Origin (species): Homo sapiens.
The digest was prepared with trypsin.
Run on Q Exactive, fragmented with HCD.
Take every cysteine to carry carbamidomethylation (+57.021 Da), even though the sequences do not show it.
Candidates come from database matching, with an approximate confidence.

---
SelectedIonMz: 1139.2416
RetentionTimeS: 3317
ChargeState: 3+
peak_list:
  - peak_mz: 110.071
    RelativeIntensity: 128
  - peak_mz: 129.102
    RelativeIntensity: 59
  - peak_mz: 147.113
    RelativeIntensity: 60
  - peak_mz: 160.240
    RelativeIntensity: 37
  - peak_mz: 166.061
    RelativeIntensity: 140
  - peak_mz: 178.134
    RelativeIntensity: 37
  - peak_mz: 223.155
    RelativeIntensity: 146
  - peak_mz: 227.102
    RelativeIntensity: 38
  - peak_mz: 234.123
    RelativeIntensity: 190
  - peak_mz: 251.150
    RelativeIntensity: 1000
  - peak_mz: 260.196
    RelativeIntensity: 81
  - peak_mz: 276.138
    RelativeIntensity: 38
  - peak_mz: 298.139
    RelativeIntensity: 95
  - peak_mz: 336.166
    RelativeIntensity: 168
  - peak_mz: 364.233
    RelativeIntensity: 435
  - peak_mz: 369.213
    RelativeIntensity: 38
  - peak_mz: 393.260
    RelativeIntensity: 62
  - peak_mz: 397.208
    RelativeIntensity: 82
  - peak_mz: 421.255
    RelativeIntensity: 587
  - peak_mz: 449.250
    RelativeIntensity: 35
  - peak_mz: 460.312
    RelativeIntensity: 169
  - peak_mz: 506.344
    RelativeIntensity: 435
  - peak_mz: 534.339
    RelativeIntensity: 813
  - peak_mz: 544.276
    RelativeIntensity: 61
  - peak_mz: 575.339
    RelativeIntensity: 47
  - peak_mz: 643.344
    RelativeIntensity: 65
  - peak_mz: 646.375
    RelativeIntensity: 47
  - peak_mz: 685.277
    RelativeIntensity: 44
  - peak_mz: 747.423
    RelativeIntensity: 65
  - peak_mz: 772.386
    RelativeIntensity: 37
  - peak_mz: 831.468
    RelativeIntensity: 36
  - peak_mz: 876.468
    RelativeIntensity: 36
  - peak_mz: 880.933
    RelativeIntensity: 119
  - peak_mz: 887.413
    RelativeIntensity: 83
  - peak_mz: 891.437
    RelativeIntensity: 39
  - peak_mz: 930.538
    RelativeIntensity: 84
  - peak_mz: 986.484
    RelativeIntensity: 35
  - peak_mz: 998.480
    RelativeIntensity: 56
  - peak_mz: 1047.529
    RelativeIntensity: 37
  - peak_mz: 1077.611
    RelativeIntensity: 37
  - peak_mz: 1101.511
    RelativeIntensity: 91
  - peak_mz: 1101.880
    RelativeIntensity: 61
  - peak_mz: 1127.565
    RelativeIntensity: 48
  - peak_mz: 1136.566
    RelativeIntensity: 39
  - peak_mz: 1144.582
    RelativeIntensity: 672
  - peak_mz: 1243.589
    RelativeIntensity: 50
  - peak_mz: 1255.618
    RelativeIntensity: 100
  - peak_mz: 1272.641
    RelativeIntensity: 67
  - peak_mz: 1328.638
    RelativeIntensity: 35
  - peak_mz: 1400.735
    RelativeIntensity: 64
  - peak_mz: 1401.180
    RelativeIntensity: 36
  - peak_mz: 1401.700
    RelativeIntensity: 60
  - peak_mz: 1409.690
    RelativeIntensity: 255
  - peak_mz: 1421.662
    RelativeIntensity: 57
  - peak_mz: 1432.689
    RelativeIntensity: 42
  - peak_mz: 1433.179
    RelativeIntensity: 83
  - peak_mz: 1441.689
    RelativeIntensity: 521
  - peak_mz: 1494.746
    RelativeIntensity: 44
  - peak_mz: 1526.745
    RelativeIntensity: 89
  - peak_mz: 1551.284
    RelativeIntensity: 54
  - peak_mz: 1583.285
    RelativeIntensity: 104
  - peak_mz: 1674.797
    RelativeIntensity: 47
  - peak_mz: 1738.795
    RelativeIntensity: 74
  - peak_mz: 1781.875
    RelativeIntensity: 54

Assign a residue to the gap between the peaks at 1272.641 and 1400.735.
The peaks are 128.094 apart, matching lysine (K) with residue mass 128.095.

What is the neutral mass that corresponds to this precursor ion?
3414.703 Da. Working: subtract the proton mass 1.00728 from the m/z, then multiply by 3.

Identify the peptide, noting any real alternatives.
1. LHLGIPEAVFVEDVDSFM(ox)KQPGNETADTVLK [0.99]

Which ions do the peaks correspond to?
b2 251.150 | b5 534.339 | y11 1144.582 | b4 421.255 | y26^2 1441.689 | a5 506.344 | b3 364.233 | y26-64^2 1409.690 | y4 460.312 | a2 223.155 | imm(H) 110.071 | y29^2 1583.285 | y12-17 1255.618 | internal PEA 298.139 | y28^2 1526.745 | b9 930.538 | y26-17^2 1433.179 | internal GIPE 397.208 | y2 260.196 | y12 1272.641 | internal PEAVFV 643.344 | y7 747.423 | y13 1400.735 | a4 393.260 | internal PEAVF 544.276 | y1 147.113 | y1-18 129.102 | y18^2 998.480 | y29-64^2 1551.284 | y16 1781.875 | y22^2 1243.589 | y11-17 1127.565 | y5 575.339 | y6 646.375 | y28-64^2 1494.746 | y26-18^2 1432.689 | b20^2 1136.566 | y16^2 891.437 | internal M(ox)K 276.138 | internal PE 227.102 | b10 1077.611 | y10 1047.529 | b8 831.468 | y8 876.468 | y24^2 1328.638

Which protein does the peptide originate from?
Prefoldin subunit 3 (VBP1, P61758), residues 21 to 51.

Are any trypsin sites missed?
It contains 1, located after K19.

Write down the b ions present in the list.
b2, b3, b4, b5, b8, b9, b10 and b20.